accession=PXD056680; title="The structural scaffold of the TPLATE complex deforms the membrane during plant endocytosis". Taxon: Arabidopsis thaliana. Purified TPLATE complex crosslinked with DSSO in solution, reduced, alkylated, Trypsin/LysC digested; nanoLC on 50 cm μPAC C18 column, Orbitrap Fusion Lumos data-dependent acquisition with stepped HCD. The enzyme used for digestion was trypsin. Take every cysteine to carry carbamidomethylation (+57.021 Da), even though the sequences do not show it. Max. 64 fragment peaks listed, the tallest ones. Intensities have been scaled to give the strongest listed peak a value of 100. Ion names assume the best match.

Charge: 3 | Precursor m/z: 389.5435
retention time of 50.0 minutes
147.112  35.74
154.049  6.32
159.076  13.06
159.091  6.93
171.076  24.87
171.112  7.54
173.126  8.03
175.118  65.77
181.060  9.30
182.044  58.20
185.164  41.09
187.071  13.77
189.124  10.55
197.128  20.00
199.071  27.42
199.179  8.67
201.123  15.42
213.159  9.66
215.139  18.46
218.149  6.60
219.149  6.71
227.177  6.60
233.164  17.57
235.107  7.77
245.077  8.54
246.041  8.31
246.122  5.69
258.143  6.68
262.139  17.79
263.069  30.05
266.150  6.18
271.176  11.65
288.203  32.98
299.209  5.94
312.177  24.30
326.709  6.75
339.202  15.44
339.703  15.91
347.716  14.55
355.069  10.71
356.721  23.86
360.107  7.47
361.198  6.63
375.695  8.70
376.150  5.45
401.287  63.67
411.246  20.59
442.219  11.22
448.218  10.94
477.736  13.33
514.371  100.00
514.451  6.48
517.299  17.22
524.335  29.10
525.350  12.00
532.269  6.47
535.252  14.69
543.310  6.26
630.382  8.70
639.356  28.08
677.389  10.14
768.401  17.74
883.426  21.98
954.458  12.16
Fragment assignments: 175.118: y1+ +R, 312.177: y2+ +H, 411.246: y3+ +V, 524.335: y4+ +L, 639.356: y5+ +D, 768.401: y6+ +E, 883.426: y7+ +D, 442.219: y7++, 954.458: y8+ +A, 477.736: y8++, 213.159: b2+ +IV, 375.695: y6-H2O++, 185.164: a2+
Suggested sequence: IVADEDLVHR, 99%
Formula: C50H83N15O17 | Precursor mass error: -0.4 ppm | Explained intensity: 27% | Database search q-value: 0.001 | Measured neutral mass: 1165.609 Da